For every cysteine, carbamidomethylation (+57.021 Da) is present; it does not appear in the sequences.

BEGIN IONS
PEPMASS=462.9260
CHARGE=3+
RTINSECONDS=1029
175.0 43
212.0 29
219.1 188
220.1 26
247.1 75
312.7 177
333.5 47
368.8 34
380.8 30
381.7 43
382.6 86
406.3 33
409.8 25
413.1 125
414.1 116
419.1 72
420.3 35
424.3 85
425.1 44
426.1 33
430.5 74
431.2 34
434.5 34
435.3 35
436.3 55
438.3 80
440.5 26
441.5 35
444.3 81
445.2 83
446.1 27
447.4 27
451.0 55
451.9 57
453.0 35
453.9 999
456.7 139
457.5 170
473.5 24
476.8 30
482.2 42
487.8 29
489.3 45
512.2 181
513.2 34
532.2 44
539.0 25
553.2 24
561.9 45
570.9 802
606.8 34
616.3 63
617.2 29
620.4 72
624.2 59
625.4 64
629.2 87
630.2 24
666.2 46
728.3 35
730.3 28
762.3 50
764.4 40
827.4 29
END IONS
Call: FVYKSHLVTHR
Conf.: 99%
Modified residues: none
Error: -0.5 ppm
Share of listed intensity explained: 31%
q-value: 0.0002
Residues whose order the peaks leave open: K4-L7, T9-H10
Fragment matches: 175.0 [y(1)], 219.1 [a(2)], 247.1 [b(2)], 413.1 [y(3)], 438.3 [b(7)++], 489.3 [y(8)++], 512.2 [y(4)], 513.2 [y(4) isotope], 570.9 [y(9)++], 620.4 [y(10)++]

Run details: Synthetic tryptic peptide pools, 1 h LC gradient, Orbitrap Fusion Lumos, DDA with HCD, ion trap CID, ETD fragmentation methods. Sample conditions: run type: standard; material: synthetic tryptic peptide pool. Fragmentation was carried out by CID. Fragment tolerance: 0.5 m/z. These are synthetic peptides, not a digest.